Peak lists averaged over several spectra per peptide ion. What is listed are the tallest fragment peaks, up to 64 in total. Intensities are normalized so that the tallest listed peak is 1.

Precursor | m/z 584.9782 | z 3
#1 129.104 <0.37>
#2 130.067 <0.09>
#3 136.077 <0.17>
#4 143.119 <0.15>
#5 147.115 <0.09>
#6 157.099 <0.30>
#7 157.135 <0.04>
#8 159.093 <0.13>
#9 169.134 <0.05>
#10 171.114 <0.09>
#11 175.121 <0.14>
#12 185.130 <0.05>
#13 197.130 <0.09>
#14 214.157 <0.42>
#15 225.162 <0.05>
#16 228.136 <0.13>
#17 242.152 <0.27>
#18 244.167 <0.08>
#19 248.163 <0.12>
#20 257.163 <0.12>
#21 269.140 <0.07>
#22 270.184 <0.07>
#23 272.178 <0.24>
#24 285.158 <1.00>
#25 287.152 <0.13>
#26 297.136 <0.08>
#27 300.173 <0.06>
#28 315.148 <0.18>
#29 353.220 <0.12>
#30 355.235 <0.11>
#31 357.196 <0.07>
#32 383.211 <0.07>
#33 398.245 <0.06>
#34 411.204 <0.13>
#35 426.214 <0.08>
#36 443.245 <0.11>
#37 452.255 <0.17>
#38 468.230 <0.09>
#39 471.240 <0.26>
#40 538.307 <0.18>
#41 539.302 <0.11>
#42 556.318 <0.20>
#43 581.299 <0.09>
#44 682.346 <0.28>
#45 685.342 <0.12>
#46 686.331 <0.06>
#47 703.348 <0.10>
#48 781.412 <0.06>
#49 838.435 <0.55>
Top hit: [Carbamidomethyl]-ALLNSM[Oxidation]VIGVTEGFTK
How sure: 0.99
Modified residues: carbamidomethylation on the N-terminus and oxidation on M6
Source protein: Large ribosomal subunit protein uL6 (rplF, P0AG55)
Taxon: Escherichia coli
Order not fixed by the main ion series: A1-L2, N4-S5, V7-I8, G13-F14
Fragment assignments: y1-H2O = 129.104; y1 = 147.115; a2 = 214.157; b2 = 242.152; y2 = 248.163; VIG internal = 270.184; b3 = 355.235; y8-NH3^2 = 411.204; y4 = 452.255; b5-H2O = 538.307; b5-H2O iso1 = 539.302; b5 = 556.318; y5 = 581.299; y6 = 682.346; b6-H2O = 685.342; b6-NH3 = 686.331; b6 = 703.348; y7 = 781.412; y8 = 838.435

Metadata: The analysed material came from Escherichia coli. Precursor fragmentation: HCD.